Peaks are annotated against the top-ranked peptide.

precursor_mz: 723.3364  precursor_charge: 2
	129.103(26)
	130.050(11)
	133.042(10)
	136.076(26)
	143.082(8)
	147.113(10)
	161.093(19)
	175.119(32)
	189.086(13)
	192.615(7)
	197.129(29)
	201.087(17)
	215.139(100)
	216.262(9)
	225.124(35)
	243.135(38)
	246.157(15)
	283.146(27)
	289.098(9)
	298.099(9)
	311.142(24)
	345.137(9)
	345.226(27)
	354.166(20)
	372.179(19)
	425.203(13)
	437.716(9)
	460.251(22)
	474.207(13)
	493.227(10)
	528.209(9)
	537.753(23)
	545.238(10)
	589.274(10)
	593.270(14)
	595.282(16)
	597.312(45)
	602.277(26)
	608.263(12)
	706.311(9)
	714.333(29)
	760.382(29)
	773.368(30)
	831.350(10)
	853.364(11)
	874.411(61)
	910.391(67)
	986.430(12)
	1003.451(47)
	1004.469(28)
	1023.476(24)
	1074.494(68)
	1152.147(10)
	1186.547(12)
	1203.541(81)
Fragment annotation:
a2 215.14
y10 1203.54
y9 1074.49
y7 874.41
y8 1003.45
y5 597.31
b2 243.14
b2-H2O 225.12
y1 175.12
y6 760.38
parent-H2O^2 714.33
y3 345.23
y10^2 602.28
imm(Y) 136.08
y9^2 537.75
y4 460.25
b3-H2O 354.17
b3 372.18
internal EA 201.09
y2 246.16
y10-H2O^2 593.27
b4-H2O 425.20
b8 986.43
b7-H2O 831.35
y8-H2O^2 493.23
y7^2 437.72
Possible peptides:
#1 ELEAENYHDVAR - secure, 99%
Formula: C61H92N18O23
Intensity explained: 63%
Backbone bonds with an ion: 10 of 11
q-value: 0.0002

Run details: Digestion: trypsin. Spectrometer: Q Exactive HF.